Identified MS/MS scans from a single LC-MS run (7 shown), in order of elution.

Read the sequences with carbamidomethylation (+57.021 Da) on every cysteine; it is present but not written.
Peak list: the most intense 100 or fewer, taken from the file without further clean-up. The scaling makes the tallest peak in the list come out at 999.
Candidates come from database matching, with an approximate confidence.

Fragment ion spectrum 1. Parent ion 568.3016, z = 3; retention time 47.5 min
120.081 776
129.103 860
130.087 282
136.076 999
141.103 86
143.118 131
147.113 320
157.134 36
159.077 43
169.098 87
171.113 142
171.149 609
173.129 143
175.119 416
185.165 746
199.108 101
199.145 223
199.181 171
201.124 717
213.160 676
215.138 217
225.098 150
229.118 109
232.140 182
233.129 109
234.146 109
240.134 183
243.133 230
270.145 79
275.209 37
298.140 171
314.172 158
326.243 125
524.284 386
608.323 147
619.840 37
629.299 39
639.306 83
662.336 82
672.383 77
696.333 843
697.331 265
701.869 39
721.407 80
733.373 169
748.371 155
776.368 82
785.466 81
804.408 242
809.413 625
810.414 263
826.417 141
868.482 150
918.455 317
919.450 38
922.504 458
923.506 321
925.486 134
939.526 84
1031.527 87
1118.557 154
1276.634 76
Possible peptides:
1. VVDLSASLNAAEEEKK: confident, 99%
Peaks accounted for: 147.113 is y1; 275.209 is y2; 662.336 is y5; 733.373 is y6; 804.408 is y7; 918.455 is y8; 1031.527 is y9; 1118.557 is y10; 1276.634 is y12; 199.145 is b2; 314.172 is b3; 129.103 is y1-18; 130.087 is y1-17; 171.149 is a2

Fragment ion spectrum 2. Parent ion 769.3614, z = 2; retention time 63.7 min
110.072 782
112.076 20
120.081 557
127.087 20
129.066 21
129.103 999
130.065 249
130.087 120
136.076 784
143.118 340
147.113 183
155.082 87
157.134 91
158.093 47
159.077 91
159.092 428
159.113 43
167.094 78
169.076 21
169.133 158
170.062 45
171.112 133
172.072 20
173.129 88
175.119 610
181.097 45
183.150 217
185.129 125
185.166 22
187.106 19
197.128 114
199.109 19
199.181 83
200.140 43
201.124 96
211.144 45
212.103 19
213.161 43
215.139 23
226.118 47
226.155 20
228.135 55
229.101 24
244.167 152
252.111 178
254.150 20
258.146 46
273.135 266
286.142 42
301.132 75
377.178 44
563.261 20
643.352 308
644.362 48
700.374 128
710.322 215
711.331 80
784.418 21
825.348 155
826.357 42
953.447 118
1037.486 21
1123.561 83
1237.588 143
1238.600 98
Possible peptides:
1. NWNGLKDFWSDR: confident, 99%
Peaks accounted for: 175.119 is y1; 377.178 is y3; 563.261 is y4; 710.322 is y5; 825.348 is y6; 953.447 is y7; 1123.561 is y9; 1237.588 is y10; 301.132 is b2; 158.093 is y1-17; 273.135 is a2; 120.081 is F immonium; 159.092 is W immonium; 711.331 is y5 M+1; 826.357 is y6 M+1; 1238.600 is y10 M+1

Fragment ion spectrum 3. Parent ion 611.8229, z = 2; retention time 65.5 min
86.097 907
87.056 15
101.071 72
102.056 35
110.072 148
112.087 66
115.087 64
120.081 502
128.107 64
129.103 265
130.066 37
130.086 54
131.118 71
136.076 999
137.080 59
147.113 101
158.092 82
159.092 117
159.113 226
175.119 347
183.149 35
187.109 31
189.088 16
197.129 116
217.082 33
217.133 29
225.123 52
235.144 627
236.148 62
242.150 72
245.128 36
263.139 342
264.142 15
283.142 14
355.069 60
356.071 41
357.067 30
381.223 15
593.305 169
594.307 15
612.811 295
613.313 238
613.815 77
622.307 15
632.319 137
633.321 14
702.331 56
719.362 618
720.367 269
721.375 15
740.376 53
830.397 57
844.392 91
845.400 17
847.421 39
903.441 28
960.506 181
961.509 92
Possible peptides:
1. YVLQPFWNR: confident, 99%
Peaks accounted for: 175.119 is y1; 622.307 is y4; 719.362 is y5; 847.421 is y6; 960.506 is y7; 263.139 is b2; 158.092 is y1-17; 702.331 is y5-17; 830.397 is y6-17; 245.128 is b2-18; 235.144 is a2; 242.150 is internal LQ; 86.097 is L/I immonium; 87.056 is N immonium; 101.071 is Q immonium; 112.087 is R-17 immonium; 120.081 is F immonium; 136.076 is Y immonium; 159.092 is W immonium; 137.080 is Y immonium M+1; 236.148 is a2 M+1; 264.142 is b2 M+1; 720.367 is y5 M+1; 721.375 is y5 M+2; 961.509 is y7 M+1

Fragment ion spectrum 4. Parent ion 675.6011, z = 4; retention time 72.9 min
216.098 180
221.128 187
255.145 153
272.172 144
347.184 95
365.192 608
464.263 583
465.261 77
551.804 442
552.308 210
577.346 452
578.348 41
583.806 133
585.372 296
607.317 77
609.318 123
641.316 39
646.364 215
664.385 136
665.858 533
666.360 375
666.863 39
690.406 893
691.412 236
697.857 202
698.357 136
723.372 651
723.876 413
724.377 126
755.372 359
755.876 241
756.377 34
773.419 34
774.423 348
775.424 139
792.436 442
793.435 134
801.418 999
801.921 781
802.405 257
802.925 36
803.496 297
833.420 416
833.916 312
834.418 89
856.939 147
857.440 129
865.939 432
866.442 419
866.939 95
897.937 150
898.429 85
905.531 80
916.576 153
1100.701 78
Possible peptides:
1. NLHVLSQLEGVDLDM(ox)YRDTVLPR: confident, 99%
Peaks accounted for: 272.172 is y2; 585.372 is y5; 583.806 is y9^2; 641.316 is y10^2; 697.857 is y11^2; 755.372 is y12^2; 833.420 is y14^2; 897.937 is y15^2; 365.192 is b3; 464.263 is b4; 577.346 is b5; 664.385 is b6; 792.436 is b7; 905.531 is b8; 255.145 is y2-17; 551.804 is y9-64^2; 609.318 is y10-64^2; 665.858 is y11-64^2; 723.372 is y12-64^2; 801.418 is y14-64^2; 865.939 is y15-64^2; 347.184 is b3-18; 646.364 is b6-18; 774.423 is b7-18; 216.098 is internal SQ; 552.308 is y9-64^2 M+1; 578.348 is b5 M+1; 666.360 is y11-64^2 M+1; 666.863 is y11-64^2 M+2; 698.357 is y11^2 M+1; 723.876 is y12-64^2 M+1; 724.377 is y12-64^2 M+2; 755.876 is y12^2 M+1; 756.377 is y12^2 M+2; 775.424 is b7-18 M+1; 793.435 is b7 M+1; 801.921 is y14-64^2 M+1; 833.916 is y14^2 M+1; 834.418 is y14^2 M+2; 866.442 is y15-64^2 M+1; 866.939 is y15-64^2 M+2

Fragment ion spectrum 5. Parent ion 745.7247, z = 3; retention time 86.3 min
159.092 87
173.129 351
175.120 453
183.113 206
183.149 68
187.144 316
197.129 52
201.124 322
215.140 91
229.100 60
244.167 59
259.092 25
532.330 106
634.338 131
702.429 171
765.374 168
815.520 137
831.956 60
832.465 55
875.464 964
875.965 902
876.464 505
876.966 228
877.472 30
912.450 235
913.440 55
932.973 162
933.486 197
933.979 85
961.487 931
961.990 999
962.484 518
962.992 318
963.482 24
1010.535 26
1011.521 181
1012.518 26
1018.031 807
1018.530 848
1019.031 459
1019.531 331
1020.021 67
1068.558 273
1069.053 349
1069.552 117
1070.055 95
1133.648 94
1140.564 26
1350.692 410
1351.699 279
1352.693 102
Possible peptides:
1. VTLGDSGVRPLEVFMCSIVR: confident, 99%
Peaks accounted for: 175.120 is y1; 634.338 is y5; 765.374 is y6; 912.450 is y7; 1011.521 is y8; 1140.564 is y9; 1350.692 is y11; 831.956 is y14^2; 875.464 is y15^2; 932.973 is y16^2; 961.487 is y17^2; 1018.031 is y18^2; 1068.558 is y19^2; 201.124 is b2; 183.113 is b2-18; 173.129 is a2; 187.144 is internal TL-28; 197.129 is internal TL-18; 215.140 is internal TL; 832.465 is y14^2 M+1; 875.965 is y15^2 M+1; 876.464 is y15^2 M+2; 876.966 is y15^2 M+3; 961.990 is y17^2 M+1; 962.484 is y17^2 M+2; 962.992 is y17^2 M+3; 1012.518 is y8 M+1; 1018.530 is y18^2 M+1; 1019.031 is y18^2 M+2; 1019.531 is y18^2 M+3; 1069.053 is y19^2 M+1; 1069.552 is y19^2 M+2; 1070.055 is y19^2 M+3; 1351.699 is y11 M+1; 1352.693 is y11 M+2

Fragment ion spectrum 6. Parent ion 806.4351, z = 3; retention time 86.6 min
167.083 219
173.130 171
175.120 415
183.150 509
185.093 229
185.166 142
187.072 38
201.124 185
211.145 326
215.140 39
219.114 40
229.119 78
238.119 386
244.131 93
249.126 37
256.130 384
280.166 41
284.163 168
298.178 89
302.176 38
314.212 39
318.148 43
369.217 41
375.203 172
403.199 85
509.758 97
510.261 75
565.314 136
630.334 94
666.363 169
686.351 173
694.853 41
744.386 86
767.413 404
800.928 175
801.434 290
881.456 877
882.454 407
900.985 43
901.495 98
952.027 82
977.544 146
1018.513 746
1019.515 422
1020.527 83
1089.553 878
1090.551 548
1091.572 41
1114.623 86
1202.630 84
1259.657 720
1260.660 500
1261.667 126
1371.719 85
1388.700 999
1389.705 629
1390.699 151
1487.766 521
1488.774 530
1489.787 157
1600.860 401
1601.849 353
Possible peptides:
1. LPSAFTSILVEGIAHNTTGSVFR: confident, 99%
Peaks accounted for: 175.120 is y1; 565.314 is y5; 666.363 is y6; 767.413 is y7; 881.456 is y8; 1018.513 is y9; 509.758 is y9^2; 1089.553 is y10; 1202.630 is y11; 1259.657 is y12; 630.334 is y12^2; 1388.700 is y13; 694.853 is y13^2; 1487.766 is y14; 744.386 is y14^2; 1600.860 is y15; 800.928 is y15^2; 900.985 is y17^2; 211.145 is b2; 298.178 is b3; 369.217 is b4; 375.203 is y7-18^2; 280.166 is b3-18; 686.351 is b7-18; 183.150 is a2; 167.083 is internal PS-18; 173.130 is internal SI-28; 185.093 is internal PS; 187.072 is internal EG; 201.124 is internal SI; 219.114 is internal AF; 229.119 is internal VE; 238.119 is internal PSA-18; 244.131 is internal GSV; 249.126 is internal FT; 256.130 is internal PSA; 284.163 is internal TSI-18; 302.176 is internal TSI; 314.212 is internal SIL; 403.199 is internal PSAF; 510.261 is y9^2 M+1; 801.434 is y15^2 M+1; 882.454 is y8 M+1; 1019.515 is y9 M+1; 1020.527 is y9 M+2; 1090.551 is y10 M+1; 1260.660 is y12 M+1; 1261.667 is y12 M+2; 1389.705 is y13 M+1; 1390.699 is y13 M+2; 1488.774 is y14 M+1; 1489.787 is y14 M+2

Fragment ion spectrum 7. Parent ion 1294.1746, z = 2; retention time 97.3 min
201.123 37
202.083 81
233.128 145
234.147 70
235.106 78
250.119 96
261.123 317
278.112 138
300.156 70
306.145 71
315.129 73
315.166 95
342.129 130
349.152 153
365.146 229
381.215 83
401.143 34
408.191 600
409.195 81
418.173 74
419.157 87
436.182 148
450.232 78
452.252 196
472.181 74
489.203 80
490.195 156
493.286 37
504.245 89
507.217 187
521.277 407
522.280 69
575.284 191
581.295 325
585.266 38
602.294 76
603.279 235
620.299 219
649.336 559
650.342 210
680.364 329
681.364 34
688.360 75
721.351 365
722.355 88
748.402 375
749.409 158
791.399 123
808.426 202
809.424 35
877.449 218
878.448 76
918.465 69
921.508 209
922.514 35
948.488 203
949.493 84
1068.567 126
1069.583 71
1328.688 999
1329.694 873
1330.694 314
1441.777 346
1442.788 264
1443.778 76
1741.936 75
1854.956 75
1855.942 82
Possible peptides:
1. LSNYAALNAEVLPYFLQVEAFSK: confident, 99%
Peaks accounted for: 234.147 is y2; 381.215 is y3; 452.252 is y4; 581.295 is y5; 680.364 is y6; 808.426 is y7; 921.508 is y8; 1068.567 is y9; 1328.688 is y11; 1441.777 is y12; 1854.956 is y16; 201.123 is b2; 315.166 is b3; 620.299 is b6; 918.465 is b9; 791.399 is y7-17; 602.294 is b6-18; 603.279 is b6-17; 300.156 is internal AEV; 306.145 is internal YAA; 315.129 is internal NAE; 349.152 is internal NYA; 365.146 is internal SNY; 408.191 is internal PYF; 436.182 is internal SNYA; 521.277 is internal LPYF; 649.336 is internal PYFLQ; 748.402 is internal PYFLQV; 409.195 is internal PYF M+1; 522.280 is internal LPYF M+1; 650.342 is internal PYFLQ M+1; 681.364 is y6 M+1; 749.409 is internal PYFLQV M+1; 809.424 is y7 M+1; 922.514 is y8 M+1; 1329.694 is y11 M+1; 1330.694 is y11 M+2; 1442.788 is y12 M+1

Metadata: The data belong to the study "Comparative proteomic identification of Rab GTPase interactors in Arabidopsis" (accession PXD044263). Species sampled: Arabidopsis thaliana. Experimental condition: strain: Col-0; material: roots; treatment: naphthyl acetic acid; dose: 5 µM; time: 3 days after treatment (17 days growth); medium: 0.3x Murashige and Skoog, 1% sucrose, liquid; extract: anti-GFP co-immunoprecipitation of crosslinked microsomes. Cleaved with trypsin. Instrument | Q Exactive.